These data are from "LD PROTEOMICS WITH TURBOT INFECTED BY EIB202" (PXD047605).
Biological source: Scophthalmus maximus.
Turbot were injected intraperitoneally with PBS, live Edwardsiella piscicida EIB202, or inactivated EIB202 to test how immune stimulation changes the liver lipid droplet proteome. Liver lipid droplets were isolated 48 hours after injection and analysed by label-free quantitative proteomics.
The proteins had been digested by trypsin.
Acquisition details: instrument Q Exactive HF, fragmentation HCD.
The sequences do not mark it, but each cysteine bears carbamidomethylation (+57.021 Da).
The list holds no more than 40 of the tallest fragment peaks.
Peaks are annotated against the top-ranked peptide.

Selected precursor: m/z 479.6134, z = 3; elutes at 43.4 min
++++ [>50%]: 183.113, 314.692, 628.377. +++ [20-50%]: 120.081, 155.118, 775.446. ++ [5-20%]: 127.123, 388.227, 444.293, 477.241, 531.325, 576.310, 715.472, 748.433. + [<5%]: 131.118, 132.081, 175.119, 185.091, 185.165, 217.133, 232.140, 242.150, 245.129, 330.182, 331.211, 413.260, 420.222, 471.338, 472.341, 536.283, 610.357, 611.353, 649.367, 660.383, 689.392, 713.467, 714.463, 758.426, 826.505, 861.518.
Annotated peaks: y1 (175.12), y4 (420.22), y5 (477.24), b5 (536.28), y6 (576.31), b6 (649.37), y7 (689.39), b7 (748.43), b8 (861.52)
Top candidate: GLIHDIVLVGGSTR
Probability correct: 0.90
Could also be: none close
PTMs: none | Molecular formula: C63H109N19O19 | Calculated monoisotopic mass: 1435.8147 Da | Mass error: +2.5 ppm | Matched intensity: 10% | Bonds covered: 7 of 13 | Precursor neutral mass: 1435.818 Da